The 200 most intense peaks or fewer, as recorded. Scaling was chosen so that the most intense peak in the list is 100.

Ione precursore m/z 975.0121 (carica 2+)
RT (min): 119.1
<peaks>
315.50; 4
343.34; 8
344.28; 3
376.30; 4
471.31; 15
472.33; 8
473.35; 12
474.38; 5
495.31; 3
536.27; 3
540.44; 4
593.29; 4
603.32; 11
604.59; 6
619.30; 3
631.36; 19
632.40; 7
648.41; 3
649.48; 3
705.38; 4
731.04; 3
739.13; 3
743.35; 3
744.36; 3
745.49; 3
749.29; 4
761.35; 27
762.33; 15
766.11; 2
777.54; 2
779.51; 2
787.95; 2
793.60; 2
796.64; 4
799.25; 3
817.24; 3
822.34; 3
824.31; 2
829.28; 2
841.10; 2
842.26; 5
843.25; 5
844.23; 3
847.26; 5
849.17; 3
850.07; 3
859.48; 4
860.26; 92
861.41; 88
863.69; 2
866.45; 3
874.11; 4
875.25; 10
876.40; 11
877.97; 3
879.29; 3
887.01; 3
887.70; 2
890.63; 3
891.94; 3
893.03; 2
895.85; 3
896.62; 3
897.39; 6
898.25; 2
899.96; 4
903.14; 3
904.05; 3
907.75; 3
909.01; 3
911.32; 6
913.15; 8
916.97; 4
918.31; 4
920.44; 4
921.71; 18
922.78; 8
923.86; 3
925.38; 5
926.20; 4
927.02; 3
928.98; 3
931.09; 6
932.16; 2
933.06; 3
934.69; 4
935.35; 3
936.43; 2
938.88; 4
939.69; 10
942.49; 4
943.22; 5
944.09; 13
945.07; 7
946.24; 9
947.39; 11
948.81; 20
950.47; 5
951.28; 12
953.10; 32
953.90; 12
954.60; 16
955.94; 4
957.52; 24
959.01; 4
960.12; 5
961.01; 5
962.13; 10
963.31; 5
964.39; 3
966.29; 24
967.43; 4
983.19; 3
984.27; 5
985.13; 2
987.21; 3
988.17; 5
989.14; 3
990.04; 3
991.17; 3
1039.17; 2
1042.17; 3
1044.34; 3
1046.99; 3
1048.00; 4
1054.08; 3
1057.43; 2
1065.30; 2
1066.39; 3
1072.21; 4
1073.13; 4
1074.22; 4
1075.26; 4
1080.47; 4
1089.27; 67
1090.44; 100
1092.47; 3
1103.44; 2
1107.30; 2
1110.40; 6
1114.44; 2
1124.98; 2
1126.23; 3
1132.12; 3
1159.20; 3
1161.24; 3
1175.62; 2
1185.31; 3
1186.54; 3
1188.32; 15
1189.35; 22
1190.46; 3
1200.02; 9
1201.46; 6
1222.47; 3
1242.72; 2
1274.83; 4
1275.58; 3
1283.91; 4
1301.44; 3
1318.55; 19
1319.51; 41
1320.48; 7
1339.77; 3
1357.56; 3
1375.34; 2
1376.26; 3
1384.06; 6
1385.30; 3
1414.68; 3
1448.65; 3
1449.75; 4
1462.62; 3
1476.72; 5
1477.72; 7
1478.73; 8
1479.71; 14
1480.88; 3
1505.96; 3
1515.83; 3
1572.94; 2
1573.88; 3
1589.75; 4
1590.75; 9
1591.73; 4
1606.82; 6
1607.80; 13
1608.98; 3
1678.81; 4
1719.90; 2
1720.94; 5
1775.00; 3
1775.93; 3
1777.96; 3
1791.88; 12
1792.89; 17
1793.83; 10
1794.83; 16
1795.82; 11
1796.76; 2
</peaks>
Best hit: (tmt)-LQC(cam)PFVDVPAGTYPR
ID confidence: firm
Modifications: a TMT 6/10/11-plex tag on the N-terminus and carbamidomethylation on C3
Calculated mass: 1948.0080 Da
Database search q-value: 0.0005
Source protein: Rho GTPase-activating protein 5 (ARHGAP5, Q13017)
Taxon: Homo sapiens
Residues the ladder does not order: P4-F5, V6-D7, P9-A10, T12-R15
Identified fragments: 860.26: y8 | 1089.27: b7 | 761.35: y7 | 957.52: b6-NH3 | 631.36: b3 | 1318.55: y12 | 762.33: y7 isotope | 471.31: b2 | 1188.32: b8 | 603.32: a3 | 875.25: b5 | 946.24: a6 | 343.34: b1 | 1478.73: y13 | 632.40: b3 isotope | 593.29: y5 | 536.27: y4

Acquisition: Sample origin: Homo sapiens. Conditions of this sample: run type: fraction series; material: hiPSC-derived pancreatic endocrine cells and adult pancreatic islets (mixed in TMT pool); extract: basic pH reversed-phase peptide fraction. Proteins were proteolysed with trypsin. These are CID spectra acquired on Orbitrap Fusion. The fragment scans are low resolution (about ±0.5 m/z).